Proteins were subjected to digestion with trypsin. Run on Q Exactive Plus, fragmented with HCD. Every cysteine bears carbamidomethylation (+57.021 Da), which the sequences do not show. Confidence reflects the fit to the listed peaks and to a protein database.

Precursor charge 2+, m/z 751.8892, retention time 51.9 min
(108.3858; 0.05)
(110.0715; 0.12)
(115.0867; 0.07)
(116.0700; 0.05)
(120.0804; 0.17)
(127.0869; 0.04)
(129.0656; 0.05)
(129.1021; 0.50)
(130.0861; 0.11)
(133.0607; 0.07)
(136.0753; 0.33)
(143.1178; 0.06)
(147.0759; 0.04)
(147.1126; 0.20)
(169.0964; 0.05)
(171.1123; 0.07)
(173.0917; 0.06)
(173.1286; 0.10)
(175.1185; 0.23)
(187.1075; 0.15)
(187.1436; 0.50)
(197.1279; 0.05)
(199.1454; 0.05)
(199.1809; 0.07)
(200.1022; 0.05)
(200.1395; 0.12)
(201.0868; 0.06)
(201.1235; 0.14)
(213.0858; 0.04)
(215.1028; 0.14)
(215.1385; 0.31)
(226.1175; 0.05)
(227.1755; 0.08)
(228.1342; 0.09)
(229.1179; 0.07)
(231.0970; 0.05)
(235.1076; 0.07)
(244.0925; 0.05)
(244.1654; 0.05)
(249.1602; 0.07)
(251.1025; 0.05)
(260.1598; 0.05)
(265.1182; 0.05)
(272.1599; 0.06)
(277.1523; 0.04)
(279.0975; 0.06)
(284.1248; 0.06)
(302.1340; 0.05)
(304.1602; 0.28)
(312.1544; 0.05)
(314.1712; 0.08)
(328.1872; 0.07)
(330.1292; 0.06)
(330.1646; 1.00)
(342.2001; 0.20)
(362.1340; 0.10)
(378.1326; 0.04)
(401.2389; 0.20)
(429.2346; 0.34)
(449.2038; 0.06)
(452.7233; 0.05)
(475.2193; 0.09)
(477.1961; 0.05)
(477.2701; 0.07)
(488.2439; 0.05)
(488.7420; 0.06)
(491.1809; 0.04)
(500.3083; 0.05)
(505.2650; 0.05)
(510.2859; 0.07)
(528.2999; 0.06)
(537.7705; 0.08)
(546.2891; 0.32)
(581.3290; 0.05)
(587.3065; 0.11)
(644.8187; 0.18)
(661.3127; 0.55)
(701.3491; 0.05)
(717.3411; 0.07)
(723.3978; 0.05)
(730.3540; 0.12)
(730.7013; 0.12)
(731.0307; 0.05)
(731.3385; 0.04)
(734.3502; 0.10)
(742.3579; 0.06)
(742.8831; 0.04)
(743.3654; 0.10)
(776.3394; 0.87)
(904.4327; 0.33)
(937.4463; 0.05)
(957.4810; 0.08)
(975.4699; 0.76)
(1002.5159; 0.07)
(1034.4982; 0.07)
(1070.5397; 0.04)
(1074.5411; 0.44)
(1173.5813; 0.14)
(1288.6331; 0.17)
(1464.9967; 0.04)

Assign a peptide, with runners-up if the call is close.
TLDVVAKN(+0.98)DIEER (confidence 99%)

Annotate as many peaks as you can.
143.1178: internal VA-CO
171.1123: internal VA
175.1185: y1
187.1075: internal DV-CO
187.1436: a2
197.1279: b2-H2O
199.1454: internal VV
200.1395: internal AK
201.1235: internal LD-CO
215.1028: internal DV
215.1385: b2
229.1179: internal LD
304.1602: y2
312.1544: b3-H2O
314.1712: internal DVV
328.1872: internal LDV
330.1646: b3
401.2389: a4
429.2346: b4
452.7233: y7 2+
488.2439: y8 2+
500.3083: a5
510.2859: b5-H2O
528.2999: b5
537.7705: y9 2+
546.2891: y4
581.3290: b6-H2O
587.3065: y10 2+
644.8187: y11 2+
661.3127: y5
742.8831: precursor-H2O 2+
743.3654: precursor-NH3 2+
776.3394: y6
904.4327: y7
957.4810: b9
975.4699: y8
1074.5411: y9
1288.6331: y11

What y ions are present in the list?
y1, y2, y4, y5, y6, y7, y8, y9, y10 and y11.

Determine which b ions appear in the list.
b2, b3, b4, b5 and b9.

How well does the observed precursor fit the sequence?
m/z (calc) = 751.8885; error = +1.0 ppm.